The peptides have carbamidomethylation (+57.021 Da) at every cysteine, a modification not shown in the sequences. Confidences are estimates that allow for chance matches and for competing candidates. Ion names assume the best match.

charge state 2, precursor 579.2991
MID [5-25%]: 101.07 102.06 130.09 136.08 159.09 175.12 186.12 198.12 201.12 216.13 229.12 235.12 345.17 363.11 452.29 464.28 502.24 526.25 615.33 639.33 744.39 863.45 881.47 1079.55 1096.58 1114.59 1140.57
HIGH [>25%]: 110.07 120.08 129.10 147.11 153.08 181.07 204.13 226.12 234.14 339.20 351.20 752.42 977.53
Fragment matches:
101.07 → immonium Q
102.06 → immonium E
110.07 → immonium H
129.10 → y(1)-H2O
130.09 → y(1)-NH3
136.08 → immonium Y
147.11 → y(1)
153.08 → a(1)
181.07 → b(1)
198.12 → internal-PQ-CO
216.13 → y(2)-H2O
226.12 → internal-PQ
234.14 → y(2)
339.20 → internal-PQL
452.29 → internal-PQLL
502.24 → b(4)-NH3
526.25 → y(4)
639.33 → y(5)
744.39 → internal-PQLLYE
752.42 → y(6)
863.45 → y(7)-NH3
977.53 → y(8)
Interpretation: (carb)-HPQLLYESK
Match confidence: 90%
Could also be: nothing close
PTMs: carbamylation on the N-terminus
Bond coverage: 6 of 8
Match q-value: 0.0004

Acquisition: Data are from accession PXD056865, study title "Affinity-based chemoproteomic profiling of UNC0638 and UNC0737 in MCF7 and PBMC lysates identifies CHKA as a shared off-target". Sample source (organism): Homo sapiens. Affinity-based chemoproteomics was used to find protein targets of the G9a/GLP inhibitor UNC0638 and its inactive control UNC0737. A biotinylated UNC0638 analogue on streptavidin beads enriched binders from MCF7 or PBMC lysates pre-incubated with DMSO, UNC0638 or UNC0737 as competitors. Recorded for this sample: strain: peripheral blood mononuclear cells; material: whole cell lysate; extract: affinity pull-down on immobilised UNC0965 (biotinylated UNC0638). The enzyme used for digestion was trypsin. These spectra were measured on Q Exactive. Multiply charged fragments may be listed at their singly charged m/z, since the data were charge-deconvoluted.